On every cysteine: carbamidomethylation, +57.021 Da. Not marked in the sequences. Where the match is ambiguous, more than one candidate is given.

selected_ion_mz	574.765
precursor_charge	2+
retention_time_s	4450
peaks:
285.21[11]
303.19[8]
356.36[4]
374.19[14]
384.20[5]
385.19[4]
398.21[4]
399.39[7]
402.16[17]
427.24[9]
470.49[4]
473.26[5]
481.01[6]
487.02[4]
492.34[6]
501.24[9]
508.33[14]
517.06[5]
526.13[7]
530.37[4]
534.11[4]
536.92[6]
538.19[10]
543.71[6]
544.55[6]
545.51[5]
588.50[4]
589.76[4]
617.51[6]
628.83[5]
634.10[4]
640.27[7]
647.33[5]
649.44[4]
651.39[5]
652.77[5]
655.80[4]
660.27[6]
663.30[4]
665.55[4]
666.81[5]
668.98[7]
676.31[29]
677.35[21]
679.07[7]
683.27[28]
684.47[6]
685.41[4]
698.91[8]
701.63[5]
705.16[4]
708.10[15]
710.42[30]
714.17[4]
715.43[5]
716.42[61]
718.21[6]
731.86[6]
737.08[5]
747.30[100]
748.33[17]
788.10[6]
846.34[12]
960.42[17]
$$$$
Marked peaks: 398.21: y3+ +LHE, 676.31: y5+ +DY, 747.30: y6+ +A, 846.34: y7+ +V, 960.42: y8+ +N, 303.19: b3+ +STN, 402.16: b4+ +V, 473.26: b5+ +A, 501.24: b9++, 384.20: b4-H2O+, 285.21: y2+ or b3-H2O+, 374.19: a4+ or y6++, 748.33: y6+ M+1
Possible peptides:
- STNVADYLHE: 0.99
Modified residues: none; Matched intensity: 38%; Bond coverage: 6 of 9; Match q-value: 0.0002; Organism: Schizosaccharomyces pombe; Measured neutral mass: 1147.515 Da; Order not shown by the fragments: S1-T2, D6-Y7, L8-H9

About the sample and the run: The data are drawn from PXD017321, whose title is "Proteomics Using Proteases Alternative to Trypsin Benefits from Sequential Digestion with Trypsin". Taxon: Schizosaccharomyces pombe OY26. Instrument: LTQ Orbitrap Elite; fragmentation: CID. Fragments were measured at unit resolution, so match them within 0.5 m/z.